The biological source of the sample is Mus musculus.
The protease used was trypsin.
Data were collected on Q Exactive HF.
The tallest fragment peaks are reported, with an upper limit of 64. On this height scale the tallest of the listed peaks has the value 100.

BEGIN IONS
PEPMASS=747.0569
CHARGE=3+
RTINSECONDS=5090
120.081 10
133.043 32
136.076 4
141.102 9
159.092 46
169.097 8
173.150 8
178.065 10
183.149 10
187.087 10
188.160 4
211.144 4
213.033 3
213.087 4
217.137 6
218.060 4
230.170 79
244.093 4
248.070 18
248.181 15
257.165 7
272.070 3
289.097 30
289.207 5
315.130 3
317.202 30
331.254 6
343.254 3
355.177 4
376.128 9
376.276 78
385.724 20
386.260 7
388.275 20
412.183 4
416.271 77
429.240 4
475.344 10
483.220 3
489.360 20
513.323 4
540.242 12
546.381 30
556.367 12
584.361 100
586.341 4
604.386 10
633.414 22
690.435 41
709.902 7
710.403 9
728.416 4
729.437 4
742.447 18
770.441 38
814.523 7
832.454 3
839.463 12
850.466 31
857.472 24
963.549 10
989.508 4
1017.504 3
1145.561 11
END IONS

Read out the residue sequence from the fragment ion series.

A neutral mass of 2238.149 Da follows from the precursor at m/z 747.0569 with charge 3+.

y series, C-terminal residue first, counted from water plus a proton (19.018):
y1 376.276: +357.258 = K(+229.16)
y2 489.360: +113.084 = L/I
y3 546.381: +57.021 = G
y4 633.414: +87.033 = S
y5 690.435: +57.021 = G
y6 850.466: +160.031 = C(+57.02)
y7 963.549: +113.083 = L/I
Last y -> MH+ (whole peptide): 1275.61 = a gap, left open

For the b series, read from the N-terminus and start from a proton (1.007):
b1 317.202: +316.195 = S with the terminal +229.16
b2 416.271: +99.069 = V
b3 513.323: +97.052 = P
b4 584.361: +71.038 = A
b5 770.441: +186.080 = W
b6 857.472: +87.031 = S
b7 1017.504: +160.032 = C(+57.02)
b8 1145.561: +128.057 = Q

Between the cleavages of b 1145.561 and y 963.549, by the precursor mass: 131.05 = M

This spectrum was matched to [+229.1629]-SVPAWSC[+57.0215]QMIC[+57.0215]GSGLK[+229.1629], which has a computed mass of 2238.136 Da. The steps do not tell L from I, so the letters chosen there are not shown by the ladders.

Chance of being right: 0.90
Fragment annotation: 584.361: b(4), 230.170: intact tag, 376.276: y(1), 416.271: b(2), 159.092: W immonium, 690.435: y(5), 770.441: b(5), 133.043: C(cam) immonium, 850.466: y(6), 289.097: int(C[+57.0215]Q), 317.202: b(1), 546.381: y(3), 857.472: b(6), 633.414: y(4), 388.275: a(2), 489.360: y(2), 248.070: int(SC[+57.0215]), 742.447: a(5), 556.367: a(4), 839.463: b(6)-H2O, 1145.561: b(8), 963.549: y(7), 141.102: int(PA-CO), 376.128: int(SC[+57.0215]Q), 169.097: int(PA), 289.207: a(1), 355.177: int(PAW), 989.508: a(7), 218.060: int(C[+57.0215]G), 513.323: b(3), 1017.504: b(7), 832.454: y(6)-H2O